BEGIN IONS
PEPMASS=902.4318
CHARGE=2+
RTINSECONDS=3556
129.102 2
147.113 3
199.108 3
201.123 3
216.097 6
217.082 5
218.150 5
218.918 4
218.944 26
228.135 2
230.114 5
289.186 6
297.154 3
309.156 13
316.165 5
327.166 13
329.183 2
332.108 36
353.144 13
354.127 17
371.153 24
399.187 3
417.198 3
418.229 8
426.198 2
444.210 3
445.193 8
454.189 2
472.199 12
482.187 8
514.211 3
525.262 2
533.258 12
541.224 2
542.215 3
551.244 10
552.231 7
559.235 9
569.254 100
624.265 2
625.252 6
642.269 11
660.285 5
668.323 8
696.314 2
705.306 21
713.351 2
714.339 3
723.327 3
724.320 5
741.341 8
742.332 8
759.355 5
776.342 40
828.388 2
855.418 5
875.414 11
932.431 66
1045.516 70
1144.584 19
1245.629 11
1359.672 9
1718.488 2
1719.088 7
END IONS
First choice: TDDLNTVLGVAGDDEAAK
Match probability: 99%
PTMs: none
Precursor error: -2.4 ppm
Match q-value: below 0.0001
Protein match: GH07286p (Dmel\CG13850, Q9VD14)
Location: 178-195
Order not shown by the fragments: T1-D2, G12-D13
Peak annotations: 147.113 = y(1)+, 218.150 = y(2)+, 289.186 = y(3)+, 418.229 = y(4)+, 533.258 = y(5)+, 705.306 = y(7)+, 776.342 = y(8)+, 875.414 = y(9)+, 932.431 = y(10)+, 1045.516 = y(11)+, 1144.584 = y(12)+, 1245.629 = y(13)+, 1359.672 = y(14)+, 217.082 = b(2)+, 332.108 = b(3)+, 445.193 = b(4)+, 559.235 = b(5)+, 660.285 = b(6)+, 759.355 = b(7)+, 129.102 = y(1)-H2O+, 201.123 = y(2)-NH3+, 541.224 = b(5)-H2O+, 542.215 = b(5)-NH3+, 642.269 = b(6)-H2O+, 741.341 = b(7)-H2O+, 742.332 = b(7)-NH3+, 855.418 = b(8)-NH3+, 417.198 = a(4)+, 216.097 = internal-NT, 228.135 = internal-LN, 329.183 = internal-LNT, 444.210 = internal-DLNT

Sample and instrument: In terms of species, the sample is from Drosophila melanogaster. Proteins were proteolysed with trypsin. Spectra from Q Exactive HF, fragmentation method HCD.